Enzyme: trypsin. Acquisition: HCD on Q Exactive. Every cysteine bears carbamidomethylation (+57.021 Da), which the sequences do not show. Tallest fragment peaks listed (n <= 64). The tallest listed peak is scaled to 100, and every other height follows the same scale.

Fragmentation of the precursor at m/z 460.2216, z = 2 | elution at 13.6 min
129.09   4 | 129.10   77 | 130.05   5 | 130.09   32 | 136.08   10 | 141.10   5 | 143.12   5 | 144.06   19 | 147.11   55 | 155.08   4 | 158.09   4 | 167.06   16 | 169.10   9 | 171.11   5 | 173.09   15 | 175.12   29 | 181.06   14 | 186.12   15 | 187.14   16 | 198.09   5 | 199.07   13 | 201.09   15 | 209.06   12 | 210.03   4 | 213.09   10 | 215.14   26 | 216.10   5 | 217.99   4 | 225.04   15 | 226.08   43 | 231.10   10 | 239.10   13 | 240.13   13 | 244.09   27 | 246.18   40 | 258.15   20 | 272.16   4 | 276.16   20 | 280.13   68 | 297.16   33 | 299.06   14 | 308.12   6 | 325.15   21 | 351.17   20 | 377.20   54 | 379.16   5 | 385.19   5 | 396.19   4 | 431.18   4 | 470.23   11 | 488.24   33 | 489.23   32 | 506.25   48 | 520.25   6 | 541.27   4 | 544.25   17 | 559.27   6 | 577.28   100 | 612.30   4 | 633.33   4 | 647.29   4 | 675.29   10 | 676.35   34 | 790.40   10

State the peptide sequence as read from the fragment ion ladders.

Precursor record: m/z 460.2216 | charge 2+ | neutral mass 918.429 Da.

y ions in order from the C-terminus, measured from water plus a proton (19.018):
y1 147.11: +128.09 = K
y2 276.16: +129.05 = E
y3 377.20: +101.04 = T
y4 506.25: +129.05 = E
y5 577.28: +71.03 = A
y6 676.35: +99.07 = V
y7 790.40: +114.05 = N
MH+ exceeds the last y ion by 129.04, corresponding to E

ENVAETEK, calculated mass 918.429 Da, is the peptide that was matched.

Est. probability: 0.99
Assigned peaks: y1 = 147.11, y2 = 276.16, y3 = 377.20, y4 = 506.25, y5 = 577.28, y6 = 676.35, y7 = 790.40, b2 = 244.09, y1-H2O = 129.10, y1-NH3 = 130.09, y2-H2O = 258.15, y4-H2O = 488.24, y5-H2O = 559.27, b2-H2O = 226.08, b3-H2O = 325.15, b4-H2O = 396.19, a2 = 216.10, int. VA-CO = 143.12, int. VA = 171.11, int. AE-CO = 173.09, int. AE = 201.09, int. ET-H2O = 213.09, int. ET = 231.10, int. AETE = 431.18